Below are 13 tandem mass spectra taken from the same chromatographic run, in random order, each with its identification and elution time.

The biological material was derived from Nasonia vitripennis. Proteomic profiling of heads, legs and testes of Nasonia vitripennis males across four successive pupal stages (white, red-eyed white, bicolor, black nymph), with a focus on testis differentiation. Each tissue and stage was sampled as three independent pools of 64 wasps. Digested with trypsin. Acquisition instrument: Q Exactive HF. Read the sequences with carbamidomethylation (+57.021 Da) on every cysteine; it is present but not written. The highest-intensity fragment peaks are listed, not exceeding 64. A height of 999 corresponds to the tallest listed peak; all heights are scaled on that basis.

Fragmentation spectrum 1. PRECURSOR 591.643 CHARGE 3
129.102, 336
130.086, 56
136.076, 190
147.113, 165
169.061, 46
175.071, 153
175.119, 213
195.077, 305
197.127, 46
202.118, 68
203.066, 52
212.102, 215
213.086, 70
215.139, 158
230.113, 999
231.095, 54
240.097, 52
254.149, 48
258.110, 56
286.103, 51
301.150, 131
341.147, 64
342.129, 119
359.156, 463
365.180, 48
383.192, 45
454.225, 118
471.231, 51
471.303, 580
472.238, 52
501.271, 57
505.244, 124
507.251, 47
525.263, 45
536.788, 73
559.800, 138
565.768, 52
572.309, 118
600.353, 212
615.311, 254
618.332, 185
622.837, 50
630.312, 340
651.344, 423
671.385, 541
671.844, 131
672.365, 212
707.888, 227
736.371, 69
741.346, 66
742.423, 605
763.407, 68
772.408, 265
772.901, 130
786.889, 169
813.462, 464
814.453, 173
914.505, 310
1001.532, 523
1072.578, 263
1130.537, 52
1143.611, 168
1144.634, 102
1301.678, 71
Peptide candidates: {"TQEIGTAASTAAAEPAKR": 0.99}
Interpreted peaks:
y1 175.119
a2 202.118
b2-H2O 212.102
b2-NH3 213.086
b2 230.113
internal QE-H2O 240.097
internal QE 258.110
internal GTAA 301.150
b3-H2O 341.147
b3-NH3 342.129
b3 359.156
b4-H2O 454.225
y4 471.303
b4 472.238
y10^2+ 501.271
y11^2+ 536.788
y12^2+ 572.309
y5 600.353
y13^2+ 622.837
b6 630.312
y14^2+ 651.344
y6 671.385
y15^2+ 707.888
y7 742.423
y16-H2O^2+ 763.407
y16^2+ 772.408
y8 813.462
y9 914.505
y10 1001.532
y11 1072.578
y12 1143.611
y14 1301.678
tR = 24.8 min

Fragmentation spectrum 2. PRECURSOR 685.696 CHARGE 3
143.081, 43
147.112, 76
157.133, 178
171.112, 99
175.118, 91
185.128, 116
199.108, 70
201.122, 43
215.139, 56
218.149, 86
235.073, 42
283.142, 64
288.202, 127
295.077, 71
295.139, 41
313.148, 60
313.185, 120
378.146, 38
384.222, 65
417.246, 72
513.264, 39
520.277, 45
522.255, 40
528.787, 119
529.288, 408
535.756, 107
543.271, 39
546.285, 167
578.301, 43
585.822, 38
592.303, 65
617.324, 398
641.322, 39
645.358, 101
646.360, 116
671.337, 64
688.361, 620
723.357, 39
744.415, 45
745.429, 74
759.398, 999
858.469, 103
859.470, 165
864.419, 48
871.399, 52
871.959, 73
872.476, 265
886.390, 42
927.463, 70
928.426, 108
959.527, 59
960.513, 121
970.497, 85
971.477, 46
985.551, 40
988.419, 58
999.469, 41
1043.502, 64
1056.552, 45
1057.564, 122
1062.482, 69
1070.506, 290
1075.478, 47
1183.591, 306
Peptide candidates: {"ALQAEQGKEDLIAAAEELR": 0.99}
Interpreted peaks:
internal AA 143.081
a2 157.133
y1 175.118
b2 185.128
y2 288.202
b3 313.185
b4 384.222
y3 417.246
b5 513.264
b10^2+ 535.756
y4 546.285
b11^2+ 592.303
y5 617.324
b6 641.322
y6-NH3 671.337
y6 688.361
y7 759.398
y8 872.476
y17-NH3^2+ 927.463
b10 1070.506
b11 1183.591
tR = 69.2 min

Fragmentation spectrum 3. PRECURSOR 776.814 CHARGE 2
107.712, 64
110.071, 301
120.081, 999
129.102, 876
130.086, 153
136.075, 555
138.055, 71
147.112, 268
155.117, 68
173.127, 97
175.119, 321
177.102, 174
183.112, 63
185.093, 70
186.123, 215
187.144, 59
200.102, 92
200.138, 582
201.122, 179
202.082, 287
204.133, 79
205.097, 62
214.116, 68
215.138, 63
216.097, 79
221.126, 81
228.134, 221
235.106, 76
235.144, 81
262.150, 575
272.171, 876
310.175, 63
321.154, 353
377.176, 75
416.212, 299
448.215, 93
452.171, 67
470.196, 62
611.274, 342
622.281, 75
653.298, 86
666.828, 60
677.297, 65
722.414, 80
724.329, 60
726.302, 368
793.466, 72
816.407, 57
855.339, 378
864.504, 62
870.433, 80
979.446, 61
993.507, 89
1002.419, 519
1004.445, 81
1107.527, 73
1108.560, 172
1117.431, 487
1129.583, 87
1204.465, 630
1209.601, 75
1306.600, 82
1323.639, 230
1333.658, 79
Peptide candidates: {"SGGFSDFEDYADSR": 0.99}
Interpreted peaks:
F immonium 120.081
Y immonium 136.075
y1 175.119
internal GF-CO 177.102
b3 202.082
internal GF 205.097
internal FS 235.106
y2 262.150
y3 377.176
y4 448.215
y5 611.274
y6 726.302
y7 855.339
y8 1002.419
y9 1117.431
y10 1204.465
tR = 63.0 min

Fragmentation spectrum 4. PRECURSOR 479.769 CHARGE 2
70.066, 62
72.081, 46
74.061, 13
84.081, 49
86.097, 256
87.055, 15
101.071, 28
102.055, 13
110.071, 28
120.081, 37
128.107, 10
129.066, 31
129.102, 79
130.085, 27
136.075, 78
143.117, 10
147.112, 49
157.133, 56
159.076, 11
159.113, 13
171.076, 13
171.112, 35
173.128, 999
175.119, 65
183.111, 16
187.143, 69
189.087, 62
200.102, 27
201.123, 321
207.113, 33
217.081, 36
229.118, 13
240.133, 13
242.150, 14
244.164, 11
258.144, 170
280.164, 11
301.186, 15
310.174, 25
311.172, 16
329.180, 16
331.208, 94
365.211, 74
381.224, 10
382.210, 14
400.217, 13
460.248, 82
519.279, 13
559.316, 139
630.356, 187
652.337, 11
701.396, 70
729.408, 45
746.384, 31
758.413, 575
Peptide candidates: {"SLGAAVEGVR": 0.99}
Interpreted peaks:
V immonium 72.081
L/I immonium 86.097
internal GA-CO 101.071
E immonium 102.055
internal GA 129.066
internal LG-CO 143.117
internal LG 171.112
a2 173.128
y1 175.119
b2-H2O 183.111
internal GAA 200.102
b2 201.123
internal VE 229.118
b3-H2O 240.133
internal LGA 242.150
b3 258.144
y5^2+ 280.164
a4 301.186
b4-H2O 311.172
b4 329.180
y3 331.208
b5-H2O 382.210
b5 400.217
y4 460.248
y5 559.316
y6 630.356
y7 701.396
y8 758.413
tR = 34.8 min

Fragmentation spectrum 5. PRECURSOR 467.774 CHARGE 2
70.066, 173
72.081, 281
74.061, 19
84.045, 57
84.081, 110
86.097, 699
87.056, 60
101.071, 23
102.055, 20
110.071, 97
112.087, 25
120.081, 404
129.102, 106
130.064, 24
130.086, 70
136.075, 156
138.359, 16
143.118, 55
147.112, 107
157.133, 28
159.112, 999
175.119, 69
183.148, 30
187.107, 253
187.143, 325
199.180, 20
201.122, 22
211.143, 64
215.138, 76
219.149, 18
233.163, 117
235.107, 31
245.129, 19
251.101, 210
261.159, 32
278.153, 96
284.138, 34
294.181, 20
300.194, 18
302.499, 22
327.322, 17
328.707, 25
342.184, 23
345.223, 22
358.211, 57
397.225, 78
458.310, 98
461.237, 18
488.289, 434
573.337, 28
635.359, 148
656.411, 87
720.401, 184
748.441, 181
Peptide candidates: {"SVLFPLMK": 0.95}
Interpreted peaks:
P immonium 70.066
V immonium 72.081
K-NH3 immonium 84.081
L/I immonium 86.097
F immonium 120.081
y1-H2O 129.102
y1-NH3 130.086
y1 147.112
a2 159.112
internal PL-CO 183.148
b2 187.107
internal PL 211.143
internal LF-CO 233.163
internal FP 245.129
internal LF 261.159
y2 278.153
b3 300.194
internal PLM 342.184
internal LFP 358.211
y4 488.289
y5 635.359
y6 748.441
Further peaks fit a co-eluting peptide: TLFDLGLR [z=2] - y1 175.119, b2 215.138, y3 345.223, y4 458.310, y5 573.337, y6 720.401
tR = 78.7 min

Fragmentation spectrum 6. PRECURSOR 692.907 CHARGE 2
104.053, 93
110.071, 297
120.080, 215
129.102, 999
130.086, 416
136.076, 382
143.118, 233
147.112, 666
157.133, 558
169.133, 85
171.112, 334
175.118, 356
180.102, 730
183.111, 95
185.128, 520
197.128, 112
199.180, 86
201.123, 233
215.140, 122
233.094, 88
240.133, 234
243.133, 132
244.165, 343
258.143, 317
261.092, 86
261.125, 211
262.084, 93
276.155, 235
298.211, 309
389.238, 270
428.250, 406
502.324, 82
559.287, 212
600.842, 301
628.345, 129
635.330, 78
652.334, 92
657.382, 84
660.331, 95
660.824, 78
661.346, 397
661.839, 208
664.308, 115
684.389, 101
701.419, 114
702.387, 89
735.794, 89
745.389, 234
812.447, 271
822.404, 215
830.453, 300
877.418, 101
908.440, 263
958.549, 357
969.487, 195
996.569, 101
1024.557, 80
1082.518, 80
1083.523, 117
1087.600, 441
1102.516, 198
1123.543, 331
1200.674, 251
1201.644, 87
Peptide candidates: {"ALIEKEQALLEK": 0.99}
Interpreted peaks:
y1-H2O 129.102
y1-NH3 130.086
y1 147.112
a2 157.133
b2 185.128
y2-H2O 258.143
y2 276.155
b3 298.211
y3 389.238
y4 502.324
y10^2+ 600.842
y11^2+ 657.382
b6 684.389
y6 701.419
b7 812.447
y7 830.453
y8 958.549
b9 996.569
y9 1087.600
y10 1200.674
tR = 43.5 min

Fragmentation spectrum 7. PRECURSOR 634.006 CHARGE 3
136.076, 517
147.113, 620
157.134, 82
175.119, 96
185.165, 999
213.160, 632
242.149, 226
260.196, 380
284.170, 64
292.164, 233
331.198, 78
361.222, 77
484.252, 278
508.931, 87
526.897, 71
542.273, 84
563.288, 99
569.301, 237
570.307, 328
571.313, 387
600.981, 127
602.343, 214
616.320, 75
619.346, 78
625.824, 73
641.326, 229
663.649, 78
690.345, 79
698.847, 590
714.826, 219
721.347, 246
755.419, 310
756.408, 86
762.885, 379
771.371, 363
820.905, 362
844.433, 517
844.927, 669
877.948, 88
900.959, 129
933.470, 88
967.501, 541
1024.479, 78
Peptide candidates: {"VLYKDGEKPDHCVVIK": 0.99}
Interpreted peaks:
Y immonium 136.076
y1 147.113
a2 185.165
b2 213.160
y2 260.196
internal YK 292.164
y8^2+ 484.252
y13^3+ 508.931
y14^3+ 563.288
y15^3+ 600.981
b5 619.346
y11^2+ 641.326
y12-NH3^2+ 690.345
y12^2+ 698.847
y6 755.419
y13^2+ 762.885
b13^2+ 771.371
b14^2+ 820.905
y14^2+ 844.433
y15^2+ 900.959
y8 967.501
tR = 24.8 min

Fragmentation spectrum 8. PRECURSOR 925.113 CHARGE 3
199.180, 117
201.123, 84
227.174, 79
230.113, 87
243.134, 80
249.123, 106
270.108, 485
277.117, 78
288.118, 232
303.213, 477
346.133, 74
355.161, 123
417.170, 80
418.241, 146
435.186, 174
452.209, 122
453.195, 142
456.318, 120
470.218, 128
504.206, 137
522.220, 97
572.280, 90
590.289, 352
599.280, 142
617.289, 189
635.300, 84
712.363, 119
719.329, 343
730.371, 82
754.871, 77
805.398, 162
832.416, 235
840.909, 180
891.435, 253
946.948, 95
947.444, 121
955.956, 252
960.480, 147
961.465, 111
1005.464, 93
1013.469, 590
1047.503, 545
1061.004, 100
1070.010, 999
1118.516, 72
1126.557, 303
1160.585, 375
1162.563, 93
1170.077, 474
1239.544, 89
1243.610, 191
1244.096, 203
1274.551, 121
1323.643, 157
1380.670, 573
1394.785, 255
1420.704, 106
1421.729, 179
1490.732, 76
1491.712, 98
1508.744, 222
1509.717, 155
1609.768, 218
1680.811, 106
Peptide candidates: {"GTEFSILDETATQGYLSQIEGDDKR": 0.99}
Interpreted peaks:
internal IL-CO 199.180
internal SI 201.123
internal IL 227.174
internal TQ 230.113
internal IE 243.134
internal EF-CO 249.123
b3-H2O 270.108
internal EF 277.117
b3 288.118
y2 303.213
b4-H2O 417.170
y3 418.241
b4 435.186
b5-H2O 504.206
b5 522.220
y5-H2O 572.280
y5 590.289
b6-H2O 617.289
b6 635.300
y6 719.329
b7-H2O 730.371
y13^2+ 754.871
y14^2+ 805.398
y7 832.416
y15^2+ 840.909
y16^2+ 891.435
y17-H2O^2+ 946.948
y17-NH3^2+ 947.444
y17^2+ 955.956
y8 960.480
y18^2+ 1013.469
y9 1047.503
y19-H2O^2+ 1061.004
y19^2+ 1070.010
y20^2+ 1126.557
y10 1160.585
y21^2+ 1170.077
y22^2+ 1243.610
y11 1323.643
y12 1380.670
y13-H2O 1490.732
y13-NH3 1491.712
y13 1508.744
y14 1609.768
y15 1680.811
tR = 81.4 min

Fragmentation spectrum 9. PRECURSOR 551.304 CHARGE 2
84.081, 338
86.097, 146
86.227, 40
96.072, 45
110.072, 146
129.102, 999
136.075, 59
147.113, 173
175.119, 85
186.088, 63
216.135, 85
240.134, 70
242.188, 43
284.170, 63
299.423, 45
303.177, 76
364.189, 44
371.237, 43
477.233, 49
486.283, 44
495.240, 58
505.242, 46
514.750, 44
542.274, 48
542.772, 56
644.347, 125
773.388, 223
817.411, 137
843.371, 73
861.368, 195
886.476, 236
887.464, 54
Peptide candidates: {"SKLEVNQQR": 0.99}
Interpreted peaks:
K-NH3 immonium 84.081
L/I immonium 86.097
y1 175.119
b2 216.135
y2 303.177
y5 644.347
y6 773.388
y7 886.476
tR = 11.7 min

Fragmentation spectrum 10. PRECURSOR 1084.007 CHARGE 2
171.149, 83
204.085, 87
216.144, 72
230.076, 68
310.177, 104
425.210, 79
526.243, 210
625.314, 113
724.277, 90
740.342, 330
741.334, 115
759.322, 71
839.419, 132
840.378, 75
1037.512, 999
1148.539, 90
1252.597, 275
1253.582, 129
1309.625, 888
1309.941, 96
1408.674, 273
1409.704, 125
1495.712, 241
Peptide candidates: {"VVDNDESVGSQPTVDVTDYK": 0.99}
Interpreted peaks:
a2 171.149
internal DN 230.076
y2 310.177
y3 425.210
y4 526.243
y5 625.314
y6 740.342
b7 759.322
y7 839.419
b8-H2O 840.378
y9 1037.512
y10-NH3 1148.539
y11 1252.597
y12 1309.625
y13 1408.674
y14 1495.712
tR = 51.1 min

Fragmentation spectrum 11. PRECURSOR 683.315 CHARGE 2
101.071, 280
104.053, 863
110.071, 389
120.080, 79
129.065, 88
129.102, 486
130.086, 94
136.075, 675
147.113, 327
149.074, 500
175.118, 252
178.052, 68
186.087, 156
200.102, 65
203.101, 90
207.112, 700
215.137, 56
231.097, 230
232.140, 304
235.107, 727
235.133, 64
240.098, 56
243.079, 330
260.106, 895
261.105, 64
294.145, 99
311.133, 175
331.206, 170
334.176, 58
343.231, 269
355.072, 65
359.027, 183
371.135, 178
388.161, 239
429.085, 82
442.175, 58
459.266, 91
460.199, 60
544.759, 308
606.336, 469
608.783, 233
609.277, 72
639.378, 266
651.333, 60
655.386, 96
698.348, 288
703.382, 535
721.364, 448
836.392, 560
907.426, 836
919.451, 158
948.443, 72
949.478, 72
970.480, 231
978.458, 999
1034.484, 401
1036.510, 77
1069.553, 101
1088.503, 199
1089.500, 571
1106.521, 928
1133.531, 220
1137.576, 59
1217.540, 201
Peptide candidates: {"MQQAADDFQVGR": 0.99}
Interpreted peaks:
Q immonium 101.071
M immonium 104.053
F immonium 120.080
y1 175.118
internal QA 200.102
y2 232.140
b2-NH3 243.079
b2 260.106
y3 331.206
b3-NH3 371.135
b3 388.161
b4-NH3 442.175
y4 459.266
y10-H2O^2+ 544.759
y5 606.336
y11-H2O^2+ 608.783
y11-NH3^2+ 609.277
y6 721.364
y7 836.392
y8 907.426
y9 978.458
y10-H2O 1088.503
y10-NH3 1089.500
y10 1106.521
y11-NH3 1217.540
tR = 38.9 min

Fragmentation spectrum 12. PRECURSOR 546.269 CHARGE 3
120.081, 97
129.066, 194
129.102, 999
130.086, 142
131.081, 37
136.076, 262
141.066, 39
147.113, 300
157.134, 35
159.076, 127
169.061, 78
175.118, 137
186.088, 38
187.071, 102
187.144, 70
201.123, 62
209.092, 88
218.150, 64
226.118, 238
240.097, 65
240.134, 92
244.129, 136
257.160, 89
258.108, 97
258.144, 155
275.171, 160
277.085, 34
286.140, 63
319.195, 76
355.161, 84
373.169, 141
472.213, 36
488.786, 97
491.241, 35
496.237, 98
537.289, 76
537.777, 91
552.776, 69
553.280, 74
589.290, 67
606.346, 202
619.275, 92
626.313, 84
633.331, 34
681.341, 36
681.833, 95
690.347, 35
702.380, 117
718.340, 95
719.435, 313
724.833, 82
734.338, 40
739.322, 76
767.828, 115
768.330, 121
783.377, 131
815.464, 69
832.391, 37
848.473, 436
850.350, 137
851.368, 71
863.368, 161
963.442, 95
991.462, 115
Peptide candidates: {"AGEQFIKENETDQK": 0.90}
Interpreted peaks:
F immonium 120.081
b2 129.066
y1-H2O 129.102
y1-NH3 130.086
y1 147.113
b3-H2O 240.097
y2-H2O 257.160
b3 258.108
y2-NH3 258.144
y2 275.171
y3-NH3 373.169
y4 491.241
y8^2+ 496.237
y9^2+ 552.776
y9^2+ iso1 553.280
y10^2+ 626.313
y11-H2O^2+ 681.341
y11-NH3^2+ 681.833
y11^2+ 690.347
y6 734.338
y13^2+ 783.377
y7 863.368
y8 991.462
tR = 24.9 min

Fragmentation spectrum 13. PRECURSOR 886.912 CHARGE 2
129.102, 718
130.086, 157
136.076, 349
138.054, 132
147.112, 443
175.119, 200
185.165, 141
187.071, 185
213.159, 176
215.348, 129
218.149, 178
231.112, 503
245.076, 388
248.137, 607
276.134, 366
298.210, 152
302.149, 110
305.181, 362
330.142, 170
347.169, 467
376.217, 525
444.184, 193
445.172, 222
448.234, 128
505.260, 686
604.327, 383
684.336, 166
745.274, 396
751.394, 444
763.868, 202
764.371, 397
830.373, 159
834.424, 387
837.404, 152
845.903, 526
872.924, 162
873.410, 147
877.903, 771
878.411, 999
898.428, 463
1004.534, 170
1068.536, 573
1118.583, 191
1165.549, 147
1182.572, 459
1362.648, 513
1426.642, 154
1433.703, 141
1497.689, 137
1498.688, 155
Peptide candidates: {"QFADENGLM(+15.99)FVEASAK": 0.99}
Interpreted peaks:
y1-H2O 129.102
y1-NH3 130.086
y1 147.112
internal AD 187.071
y2 218.149
internal DE 245.076
a2 248.137
b2 276.134
y3 305.181
b3-NH3 330.142
b3 347.169
y4 376.217
b4-H2O 444.184
b4-NH3 445.172
y5 505.260
y6 604.327
b7-NH3 745.274
y7 751.394
parent-H2O^2+ 877.903
parent-H2O^2+ iso1 878.411
y8 898.428
y10-CH4SO 1004.534
y10 1068.536
y11-CH4SO 1118.583
y11-NH3 1165.549
y11 1182.572
y13-CH4SO 1362.648
y13 1426.642
y14 1497.689
y14 iso1 1498.688
tR = 68.3 min